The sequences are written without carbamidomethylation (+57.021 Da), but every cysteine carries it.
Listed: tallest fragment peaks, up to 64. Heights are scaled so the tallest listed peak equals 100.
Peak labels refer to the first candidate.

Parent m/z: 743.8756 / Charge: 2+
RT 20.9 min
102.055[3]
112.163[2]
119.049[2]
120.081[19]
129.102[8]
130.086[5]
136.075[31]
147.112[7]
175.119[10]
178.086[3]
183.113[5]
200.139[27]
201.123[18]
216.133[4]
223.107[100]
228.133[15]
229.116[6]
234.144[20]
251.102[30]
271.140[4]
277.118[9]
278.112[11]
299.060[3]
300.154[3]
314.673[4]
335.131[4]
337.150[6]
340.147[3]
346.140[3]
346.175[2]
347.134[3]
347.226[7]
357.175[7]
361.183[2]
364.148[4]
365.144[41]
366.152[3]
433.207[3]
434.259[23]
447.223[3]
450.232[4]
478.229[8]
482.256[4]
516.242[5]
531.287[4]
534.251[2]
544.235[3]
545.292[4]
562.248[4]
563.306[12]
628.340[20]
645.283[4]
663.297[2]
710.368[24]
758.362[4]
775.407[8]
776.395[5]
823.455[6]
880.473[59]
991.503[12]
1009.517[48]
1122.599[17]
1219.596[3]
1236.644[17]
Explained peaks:
147.112  y1 +K
234.144  y2 +S
347.226  y3 +I
434.259  y4 +S
563.306  y5 +E
710.368  y6 +F
823.455  y7 +L
880.473  y8 +G
1009.517  y9 +E
1122.599  y10 +L
1236.644  y11 +N
251.102  b2 +SY
365.144  b3 +N
478.229  b4 +L
129.102  y1-H2O
130.086  y1-NH3
216.133  y2-H2O
545.292  y5-H2O
991.503  y9-H2O
347.134  b3-H2O
223.107  a2
337.150  a3
450.232  a4
183.113  internal-SI-H2O
200.139  internal-NL-CO
201.123  internal-SI
228.133  internal-NL
277.118  internal-FE
278.112  internal-YN
300.154  internal-LEG
346.140  internal-FES-H2O
357.175  internal-NLE
364.148  internal-FES
447.223  internal-EGLF
102.055  imm(E)
120.081  imm(F)
136.075  imm(Y)
Match: SYNLEGLFESISK, near certain
Mods: none
Chemical formula: C67H103N15O23
Monoisotopic mass: 1485.7351 Da
Error: +1.0 ppm
Backbone bonds with an ion: 11 of 12
Observed mass: 1485.737 Da
Residues whose order the peaks leave open: S1-Y2

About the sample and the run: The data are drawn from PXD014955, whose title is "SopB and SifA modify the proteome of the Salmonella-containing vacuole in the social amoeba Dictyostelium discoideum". The study's record names Dictyostelium discoideum and Salmonella enterica subsp. enterica serovar Typhimurium str. 14028S. The sample: fraction: gel slice 6. Digestion of the proteins employed trypsin. Note that the data were acquired on Q Exactive with HCD fragmentation.